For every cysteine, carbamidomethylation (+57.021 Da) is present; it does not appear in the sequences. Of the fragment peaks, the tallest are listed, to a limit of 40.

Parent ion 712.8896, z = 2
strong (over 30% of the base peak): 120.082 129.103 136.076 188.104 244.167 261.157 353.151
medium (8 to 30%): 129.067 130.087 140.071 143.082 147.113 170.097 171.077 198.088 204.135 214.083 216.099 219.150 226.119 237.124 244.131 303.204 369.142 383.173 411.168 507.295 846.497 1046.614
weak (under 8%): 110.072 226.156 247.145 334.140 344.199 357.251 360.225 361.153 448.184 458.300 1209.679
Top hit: NTYSLSSTLTLPK
Match probability: 0.99
Lower-ranked matches: none in contention
Chemical formula: C63H105N15O22
Monoisotopic mass: 1423.7559 Da
Precursor mass error: +6.2 ppm
Share of listed intensity explained: 41%
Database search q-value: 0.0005
Order taken from the database: N1-T2, S4-L5, S6-L9
Peaks accounted for:
147.113	y1
244.167	y2
357.251	y3
458.300	y4
846.497	y8
1046.614	y10
1209.679	y11
216.099	b2
129.103	y1-H2O
130.087	y1-NH3
226.156	y2-H2O
198.088	b2-H2O
361.153	b3-H2O
448.184	b4-H2O
188.104	a2
136.076	Y immonium

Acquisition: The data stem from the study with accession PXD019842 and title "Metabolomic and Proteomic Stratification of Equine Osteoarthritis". The sample originates from Equus caballus. Proteolysis was carried out with trypsin. The instrument in this experiment was Q Exactive.